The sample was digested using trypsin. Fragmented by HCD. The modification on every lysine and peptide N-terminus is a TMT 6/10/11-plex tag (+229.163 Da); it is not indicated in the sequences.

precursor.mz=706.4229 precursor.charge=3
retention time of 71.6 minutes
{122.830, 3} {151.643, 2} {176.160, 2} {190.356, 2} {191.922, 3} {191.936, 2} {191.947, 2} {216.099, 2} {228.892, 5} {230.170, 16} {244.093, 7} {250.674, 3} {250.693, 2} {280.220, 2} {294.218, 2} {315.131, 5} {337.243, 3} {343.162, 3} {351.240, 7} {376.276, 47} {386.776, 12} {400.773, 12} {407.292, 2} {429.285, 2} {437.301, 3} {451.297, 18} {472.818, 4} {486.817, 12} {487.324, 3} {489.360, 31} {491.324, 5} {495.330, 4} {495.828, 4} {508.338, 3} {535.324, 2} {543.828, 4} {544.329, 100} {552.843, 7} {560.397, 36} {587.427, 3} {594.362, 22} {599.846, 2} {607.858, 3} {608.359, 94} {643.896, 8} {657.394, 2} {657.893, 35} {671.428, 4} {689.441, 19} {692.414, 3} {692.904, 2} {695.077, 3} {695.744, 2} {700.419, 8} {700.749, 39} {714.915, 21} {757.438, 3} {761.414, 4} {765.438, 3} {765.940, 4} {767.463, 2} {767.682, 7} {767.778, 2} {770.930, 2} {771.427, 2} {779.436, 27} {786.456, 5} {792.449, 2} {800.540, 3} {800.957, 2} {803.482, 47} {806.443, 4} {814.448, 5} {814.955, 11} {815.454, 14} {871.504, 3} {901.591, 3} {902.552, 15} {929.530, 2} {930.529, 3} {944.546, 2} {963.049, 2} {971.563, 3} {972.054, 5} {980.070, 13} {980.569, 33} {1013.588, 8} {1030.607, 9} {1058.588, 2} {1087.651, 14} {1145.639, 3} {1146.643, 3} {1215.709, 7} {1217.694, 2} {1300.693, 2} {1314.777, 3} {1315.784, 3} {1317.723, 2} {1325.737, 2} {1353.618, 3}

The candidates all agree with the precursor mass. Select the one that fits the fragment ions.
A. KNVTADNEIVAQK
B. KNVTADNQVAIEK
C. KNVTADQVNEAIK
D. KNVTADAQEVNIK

KNVTADQVNEAIK, option C. Matched fragment ions of the b and y series: 15 for A, 17 for B, 27 for C and 17 for D.

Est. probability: 99%
Fragment annotation:
216.10	int. DQ-CO
230.17	whole tag
244.09	int. DQ
294.22	b1++
315.13	int. ADQ
343.16	int. DQV
351.24	b2++
376.28	y1+
400.77	b3++
451.30	b4++
486.82	b5++
489.36	y2+
535.32	b6-H2O++
544.33	b6++
560.40	y3+
587.43	b1+
599.85	b7-NH3++
608.36	b7++
657.89	b8++
671.43	y4-H2O+
689.44	y4+
700.42	precursor-H2O+++
700.75	precursor-NH3+++
714.92	b9++
770.93	b10-NH3++
771.43	b10-NH3++ 13C
779.44	b10++
786.46	y5-NH3+
800.54	b3+
803.48	y5+
806.44	b11-NH3++
814.96	b11++
815.45	b11++ 13C
871.50	b12++
901.59	b4+
902.55	y6+
1013.59	y7-NH3+
1030.61	y7+
1087.65	b6+
1145.64	y8+
1146.64	y8+ 13C
1215.71	b7+
1300.69	y10-NH3+
1314.78	b8+
1315.78	b8+ 13C
1317.72	y10+